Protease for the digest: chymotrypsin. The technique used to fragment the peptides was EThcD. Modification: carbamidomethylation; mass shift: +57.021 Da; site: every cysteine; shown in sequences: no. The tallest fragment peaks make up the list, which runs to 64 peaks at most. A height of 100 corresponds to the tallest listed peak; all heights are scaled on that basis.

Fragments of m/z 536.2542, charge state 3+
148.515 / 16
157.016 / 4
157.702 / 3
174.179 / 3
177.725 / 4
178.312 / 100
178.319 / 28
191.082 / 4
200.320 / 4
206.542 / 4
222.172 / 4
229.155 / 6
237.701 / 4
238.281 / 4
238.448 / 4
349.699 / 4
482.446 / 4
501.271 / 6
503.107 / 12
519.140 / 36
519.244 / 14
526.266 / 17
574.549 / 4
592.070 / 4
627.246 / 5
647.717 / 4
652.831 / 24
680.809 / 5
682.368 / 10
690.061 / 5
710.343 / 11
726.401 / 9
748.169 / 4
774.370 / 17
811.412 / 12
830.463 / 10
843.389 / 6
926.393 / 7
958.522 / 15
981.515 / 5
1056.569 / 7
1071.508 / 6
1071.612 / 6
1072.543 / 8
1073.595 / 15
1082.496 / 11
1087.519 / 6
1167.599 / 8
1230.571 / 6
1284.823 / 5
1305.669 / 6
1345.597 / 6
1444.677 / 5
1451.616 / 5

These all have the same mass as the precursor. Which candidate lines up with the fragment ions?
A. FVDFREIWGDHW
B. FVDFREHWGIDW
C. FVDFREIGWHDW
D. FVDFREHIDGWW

C
Tally of matched b, y, c and z ions: 8 for A, 8 for B, 11 for C and 7 for D.

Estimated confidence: 0.99
Explained peaks: 526.266 (c_4); 627.246 (z_4); 652.831 (c_10(2+)); 680.809 (y_10(2+)); 682.368 (c_5); 710.343 (c_11(2+)); 811.412 (c_6); 926.393 (z_7); 981.515 (c_8); 1082.496 (z_8); 1167.599 (c_9); 1230.571 (z_9+H); 1345.597 (z_10+H)